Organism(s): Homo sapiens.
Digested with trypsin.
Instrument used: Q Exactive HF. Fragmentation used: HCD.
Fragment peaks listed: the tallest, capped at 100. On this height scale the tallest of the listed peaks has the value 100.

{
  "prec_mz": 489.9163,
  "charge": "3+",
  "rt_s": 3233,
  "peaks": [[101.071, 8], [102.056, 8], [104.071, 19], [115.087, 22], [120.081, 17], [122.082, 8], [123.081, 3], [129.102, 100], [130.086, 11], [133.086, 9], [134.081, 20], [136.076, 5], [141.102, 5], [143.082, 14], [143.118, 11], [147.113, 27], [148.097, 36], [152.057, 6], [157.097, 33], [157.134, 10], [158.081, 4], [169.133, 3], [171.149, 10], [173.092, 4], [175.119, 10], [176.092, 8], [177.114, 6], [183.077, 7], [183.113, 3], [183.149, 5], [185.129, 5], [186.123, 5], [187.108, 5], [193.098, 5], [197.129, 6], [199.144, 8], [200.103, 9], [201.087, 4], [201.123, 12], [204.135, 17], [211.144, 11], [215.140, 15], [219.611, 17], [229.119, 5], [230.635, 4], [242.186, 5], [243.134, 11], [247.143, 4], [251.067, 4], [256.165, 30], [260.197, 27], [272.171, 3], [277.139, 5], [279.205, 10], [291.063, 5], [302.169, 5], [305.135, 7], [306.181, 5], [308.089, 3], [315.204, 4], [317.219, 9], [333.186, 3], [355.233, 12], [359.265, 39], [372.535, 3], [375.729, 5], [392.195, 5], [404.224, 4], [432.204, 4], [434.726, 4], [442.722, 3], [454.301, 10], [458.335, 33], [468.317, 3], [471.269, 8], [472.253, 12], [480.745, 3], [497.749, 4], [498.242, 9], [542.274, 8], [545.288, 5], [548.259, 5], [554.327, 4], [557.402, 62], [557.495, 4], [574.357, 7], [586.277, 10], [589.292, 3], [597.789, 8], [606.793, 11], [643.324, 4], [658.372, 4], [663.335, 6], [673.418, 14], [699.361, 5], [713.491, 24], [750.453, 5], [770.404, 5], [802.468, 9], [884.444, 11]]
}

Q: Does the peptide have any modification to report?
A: Yes, it has carbamidomethylation on H10.

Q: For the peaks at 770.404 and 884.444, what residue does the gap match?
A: Gap of 114.040 observed, consistent with residue mass 114.043 for asparagine (N).

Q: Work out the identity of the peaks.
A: 101.071 -> imm(Q) | 102.056 -> imm(E) | 115.087 -> a_2 | 129.102 -> y_1-H2O | 130.086 -> y_1-NH3 | 143.082 -> b_2 | 147.113 -> y_1 | 256.165 -> b_3 | 392.195 -> y_3 | 442.722 -> y_7++ | 498.242 -> y_8-NH3++ | 542.274 -> y_9++ | 586.277 -> y_4 | 597.789 -> y_10-H2O++ | 606.793 -> y_10++ | 663.335 -> y_11++ | 699.361 -> y_5 | 770.404 -> y_6 | 884.444 -> y_7

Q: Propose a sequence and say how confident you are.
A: AALEAQNALH(+57.02)NMK
Conf.: probable

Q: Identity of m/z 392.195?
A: m/z 392.195 is y_3: the last 3 residues (NMK), charge 1+.

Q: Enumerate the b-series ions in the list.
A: b2 and b3.

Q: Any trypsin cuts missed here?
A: None.

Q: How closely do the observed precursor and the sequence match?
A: theoretical_mz=489.9173; error=-2.0 ppm.